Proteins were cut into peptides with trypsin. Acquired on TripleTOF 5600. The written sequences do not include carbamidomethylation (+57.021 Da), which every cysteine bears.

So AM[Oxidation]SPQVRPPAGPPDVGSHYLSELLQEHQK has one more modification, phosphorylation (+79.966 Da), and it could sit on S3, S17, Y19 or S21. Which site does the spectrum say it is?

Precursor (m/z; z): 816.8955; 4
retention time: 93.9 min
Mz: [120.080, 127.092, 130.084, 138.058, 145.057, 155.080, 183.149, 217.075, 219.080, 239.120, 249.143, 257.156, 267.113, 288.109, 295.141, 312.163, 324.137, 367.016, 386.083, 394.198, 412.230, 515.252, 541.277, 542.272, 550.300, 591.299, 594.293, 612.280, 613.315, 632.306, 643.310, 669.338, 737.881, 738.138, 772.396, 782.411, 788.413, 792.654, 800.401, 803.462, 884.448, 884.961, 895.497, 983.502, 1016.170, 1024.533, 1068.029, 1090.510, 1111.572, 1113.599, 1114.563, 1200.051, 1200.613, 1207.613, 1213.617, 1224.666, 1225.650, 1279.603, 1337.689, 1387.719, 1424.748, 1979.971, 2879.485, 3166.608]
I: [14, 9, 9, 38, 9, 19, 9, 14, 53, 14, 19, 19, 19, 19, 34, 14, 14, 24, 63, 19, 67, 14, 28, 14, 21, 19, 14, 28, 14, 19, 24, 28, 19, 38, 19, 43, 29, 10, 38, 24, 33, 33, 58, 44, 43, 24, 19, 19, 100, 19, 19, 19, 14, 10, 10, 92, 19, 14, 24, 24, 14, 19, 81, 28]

Compatible with b3 at 386.083, y22³⁺ at 800.401 and y26 at 2879.485: S3. Not compatible: S17. A fit to b3 at 386.083, y22³⁺ at 800.401 and y26 at 2879.485 is obtained with S3 and not with Y19. The site that agrees with y9 at 1111.572, y10 at 1224.666 and y26 at 2879.485 is S3 and not S21. Assigned site S3: AM[Oxidation]S[Phospho]PQVRPPAGPPDVGSHYLSELLQEHQK.

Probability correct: 99%
Annotation: y3 412.230 | y4 541.277 | y5 669.338 | y6 782.411 | y7 895.497 | y8 1024.533 | y9 1111.572 | y10 1224.666 | y11 1387.719 | y15²⁺ 884.448 | y17 1979.971 | y22³⁺ 800.401 | y26 2879.485 | y27³⁺ 1016.170 | b2 219.080 | b3 386.083 | y1-NH3 130.084 | y10-NH3 1207.613 | b2-CH4SO 155.080 | b6-H3PO4 612.280 | b12-H3PO4²⁺ 594.293